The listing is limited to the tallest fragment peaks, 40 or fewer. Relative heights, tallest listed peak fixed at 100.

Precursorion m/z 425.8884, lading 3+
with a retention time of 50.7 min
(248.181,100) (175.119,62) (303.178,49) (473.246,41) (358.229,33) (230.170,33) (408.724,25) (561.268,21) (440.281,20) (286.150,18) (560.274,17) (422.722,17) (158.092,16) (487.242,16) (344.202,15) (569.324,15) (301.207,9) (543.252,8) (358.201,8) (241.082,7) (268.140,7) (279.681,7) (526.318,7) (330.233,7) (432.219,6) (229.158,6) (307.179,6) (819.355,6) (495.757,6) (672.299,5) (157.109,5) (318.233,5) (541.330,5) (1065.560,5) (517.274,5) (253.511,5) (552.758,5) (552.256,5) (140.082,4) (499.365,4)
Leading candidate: (+229.16)-AREEEEQR
Reliability: almost certain
Mods: a TMT 6/10/11-plex tag on the N-terminus; Elemental formula: C48[13C]4H87N16[15N]O20; Precursor mass error: +1.2 ppm; Share of listed intensity explained: 50%; Bonds covered: 6 of 7; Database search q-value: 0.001; Protein's organism: Homo sapiens; Measured neutral mass: 1274.643 Da
What each peak is: 157.109 [y1-H2O+]; 158.092 [y1-NH3+]; 175.119 [y1+]; 229.158 [b2++]; 230.170 [tag ion]; 286.150 [y2-NH3+]; 301.207 [b1+]; 303.178 [y2+]; 358.201 [b4++]; 422.722 [b5++]; 432.219 [y3+]; 440.281 [b2-NH3+]; 487.242 [b6++]; 543.252 [y4-H2O+]; 561.268 [y4+]; 569.324 [b3-NH3+]; 672.299 [y5-H2O+]; 819.355 [y6+]

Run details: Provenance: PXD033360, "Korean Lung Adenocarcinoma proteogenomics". Sample: Homo sapiens. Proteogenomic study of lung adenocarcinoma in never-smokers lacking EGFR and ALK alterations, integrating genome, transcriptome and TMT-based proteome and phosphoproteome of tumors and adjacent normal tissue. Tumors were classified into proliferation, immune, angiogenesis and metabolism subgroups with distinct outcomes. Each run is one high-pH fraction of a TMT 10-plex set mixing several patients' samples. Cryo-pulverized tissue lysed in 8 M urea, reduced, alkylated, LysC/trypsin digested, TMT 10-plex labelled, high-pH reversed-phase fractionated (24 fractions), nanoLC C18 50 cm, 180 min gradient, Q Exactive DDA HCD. The sample: material: lung tissue; clinical group: never-smoker lung adenocarcinoma without EGFR or ALK alteration; extract: tryptic peptides, high-pH reversed-phase fraction, global proteome; fraction: 19. Cleaved with trypsin. Spectra were acquired by HCD fragmentation; the instrument was Q Exactive.